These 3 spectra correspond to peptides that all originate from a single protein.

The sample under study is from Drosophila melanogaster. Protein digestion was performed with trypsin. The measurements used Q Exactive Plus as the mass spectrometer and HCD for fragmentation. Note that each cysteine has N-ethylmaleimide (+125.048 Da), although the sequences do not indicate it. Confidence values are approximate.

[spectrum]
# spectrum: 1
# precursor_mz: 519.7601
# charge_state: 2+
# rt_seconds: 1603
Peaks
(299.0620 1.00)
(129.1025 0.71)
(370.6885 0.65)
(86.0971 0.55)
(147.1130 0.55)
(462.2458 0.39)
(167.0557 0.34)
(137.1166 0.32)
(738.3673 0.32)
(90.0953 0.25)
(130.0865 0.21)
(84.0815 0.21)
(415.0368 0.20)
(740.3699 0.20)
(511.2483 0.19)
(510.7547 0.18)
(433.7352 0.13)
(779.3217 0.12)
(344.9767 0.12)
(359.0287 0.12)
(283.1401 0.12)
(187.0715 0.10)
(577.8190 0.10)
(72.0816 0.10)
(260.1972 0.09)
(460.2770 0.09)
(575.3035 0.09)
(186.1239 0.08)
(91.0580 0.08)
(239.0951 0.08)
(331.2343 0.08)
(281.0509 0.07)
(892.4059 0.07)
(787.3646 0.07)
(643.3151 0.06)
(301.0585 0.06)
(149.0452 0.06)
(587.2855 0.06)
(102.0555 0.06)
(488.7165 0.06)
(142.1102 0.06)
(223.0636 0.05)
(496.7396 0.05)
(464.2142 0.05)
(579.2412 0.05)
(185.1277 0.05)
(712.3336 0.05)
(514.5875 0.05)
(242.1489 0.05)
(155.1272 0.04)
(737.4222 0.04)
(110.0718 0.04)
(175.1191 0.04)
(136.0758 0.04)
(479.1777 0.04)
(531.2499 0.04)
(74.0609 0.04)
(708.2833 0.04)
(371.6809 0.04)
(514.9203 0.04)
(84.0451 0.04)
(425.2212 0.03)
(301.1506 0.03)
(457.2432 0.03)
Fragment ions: 147.1130 y1 +K, 260.1972 y2 +I, 331.2343 y3 +A, 460.2770 y4 +E, 575.3035 y5 +D, 738.3673 y6 +Y, 433.7352 y7++ +K, 462.2458 y8++ +G, 301.1506 b3 +N[Deamidated]GK, 464.2142 b4 +Y, 579.2412 b5 +D, 708.2833 b6 +E, 779.3217 b7 +A, 892.4059 b8 +I, 129.1025 y1-H2O, 130.0865 y1-NH3, 425.2212 y7-NH3++, 283.1401 b3-H2O, 510.7547 prec-H2O++, 511.2483 prec-NH3++, 479.1777 internal YDEA, 84.0451 immonium E-H2O, 84.0815 immonium K-NH3, 86.0971 immonium L/I, 102.0555 immonium E, 136.0758 immonium Y
Sequence: N[Deamidated]GKYDEAIK [0.99]

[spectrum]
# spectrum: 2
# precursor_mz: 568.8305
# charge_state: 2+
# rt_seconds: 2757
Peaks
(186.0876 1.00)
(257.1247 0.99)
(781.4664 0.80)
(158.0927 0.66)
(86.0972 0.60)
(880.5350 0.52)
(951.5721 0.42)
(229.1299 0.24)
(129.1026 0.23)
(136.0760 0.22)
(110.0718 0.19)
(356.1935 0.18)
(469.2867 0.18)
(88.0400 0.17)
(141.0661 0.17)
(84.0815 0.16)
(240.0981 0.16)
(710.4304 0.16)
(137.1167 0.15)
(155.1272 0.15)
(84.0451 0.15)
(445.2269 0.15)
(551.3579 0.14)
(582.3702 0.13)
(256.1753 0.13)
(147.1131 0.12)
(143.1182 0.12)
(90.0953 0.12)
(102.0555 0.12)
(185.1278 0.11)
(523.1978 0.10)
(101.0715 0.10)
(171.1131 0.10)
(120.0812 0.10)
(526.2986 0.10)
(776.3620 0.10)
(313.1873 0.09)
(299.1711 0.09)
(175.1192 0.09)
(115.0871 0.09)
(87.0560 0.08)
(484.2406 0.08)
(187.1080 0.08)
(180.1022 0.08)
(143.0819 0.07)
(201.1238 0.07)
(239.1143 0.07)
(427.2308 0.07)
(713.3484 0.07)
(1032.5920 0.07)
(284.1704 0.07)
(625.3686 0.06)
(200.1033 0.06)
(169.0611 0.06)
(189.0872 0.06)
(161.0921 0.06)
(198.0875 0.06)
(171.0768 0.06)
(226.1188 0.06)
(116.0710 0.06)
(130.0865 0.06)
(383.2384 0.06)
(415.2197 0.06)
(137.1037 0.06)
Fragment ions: 155.1272 y1 +K[Label:13C(6)15N(2)], 256.1753 y2 +T, 469.2867 y4 +NV, 582.3702 y5 +I, 710.4304 y6 +Q, 781.4664 y7 +A, 880.5350 y8 +V, 951.5721 y9 +A, 186.0876 b2 +NA, 257.1247 b3 +A, 356.1935 b4 +V, 427.2308 b5 +A, 137.1167 y1-H2O, 169.0611 b2-NH3, 239.1143 b3-H2O, 240.0981 b3-NH3, 87.0560 a1, 158.0927 a2, 229.1299 a3, 115.0871 internal AA-CO, 143.0819 internal AA, 143.1182 internal AV-CO, 171.1131 internal AV, 200.1033 internal AQ, 201.1238 internal VT, 299.1711 internal VAQ, 313.1873 internal AQI, 84.0451 immonium Q-NH3, 86.0972 immonium L/I, 101.0715 immonium Q
Sequence: NAAVAQINVTK[Label:13C(6)15N(2)] [0.99]

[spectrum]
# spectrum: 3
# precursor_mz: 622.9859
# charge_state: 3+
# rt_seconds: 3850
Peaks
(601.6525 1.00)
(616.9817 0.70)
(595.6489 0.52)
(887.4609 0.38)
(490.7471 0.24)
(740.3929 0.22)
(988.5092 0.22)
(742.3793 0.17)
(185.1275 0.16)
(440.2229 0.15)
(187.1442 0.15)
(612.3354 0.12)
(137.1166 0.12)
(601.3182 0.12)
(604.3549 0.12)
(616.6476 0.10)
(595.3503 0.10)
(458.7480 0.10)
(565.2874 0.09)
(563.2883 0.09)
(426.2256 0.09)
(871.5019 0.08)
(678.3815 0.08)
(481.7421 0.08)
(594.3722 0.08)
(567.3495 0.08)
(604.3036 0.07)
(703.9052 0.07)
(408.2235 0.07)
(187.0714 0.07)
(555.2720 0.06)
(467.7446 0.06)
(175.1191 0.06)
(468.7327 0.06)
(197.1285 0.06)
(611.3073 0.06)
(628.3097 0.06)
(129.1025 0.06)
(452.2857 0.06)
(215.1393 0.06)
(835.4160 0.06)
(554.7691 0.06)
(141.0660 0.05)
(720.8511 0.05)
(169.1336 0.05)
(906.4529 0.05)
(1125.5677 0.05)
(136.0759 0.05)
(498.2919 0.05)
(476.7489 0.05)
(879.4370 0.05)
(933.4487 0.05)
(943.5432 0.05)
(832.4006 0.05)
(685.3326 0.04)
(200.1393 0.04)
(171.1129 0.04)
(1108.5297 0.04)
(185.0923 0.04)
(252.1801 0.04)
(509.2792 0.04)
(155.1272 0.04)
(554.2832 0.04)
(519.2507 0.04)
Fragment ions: 185.1275 y1 +R[Label:13C(6)15N(4)], 498.2919 y4 +AIE, 612.3354 y5 +N, 740.3929 y6 +Q, 887.4609 y7 +F, 988.5092 y8 +T, 1125.5677 y9 +H, 563.2883 y9++, 595.3503 b5, 742.3793 b6 +M[Oxidation], 879.4370 b7 +H, 440.2229 b7++, 490.7471 b8++ +T, 628.3097 b10++ +FQ, 685.3326 b11++ +N, 720.8511 b12++ +A, 554.2832 y9-H2O++, 554.7691 y9-NH3++, 678.3815 b6-CH4SO, 481.7421 b8-H2O++, 555.2720 b9-H2O++, 567.3495 a5, 601.6525 prec-CH4SO+++, 616.9817 prec-H2O+++
Sequence: R[Label:13C(6)15N(4)]LESVM[Oxidation]HTFQNAIER[Label:13C(6)15N(4)] [0.99]

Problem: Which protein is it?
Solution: RE66761p (Tom70, Q8MT29).

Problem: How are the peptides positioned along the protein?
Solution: NGKYDEAIK (103-111), RLESVMHTFQNAIER (424-438), NAAVAQINVTK (556-566).

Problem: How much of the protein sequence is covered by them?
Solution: They account for 35 of the protein's 589 residues (6%).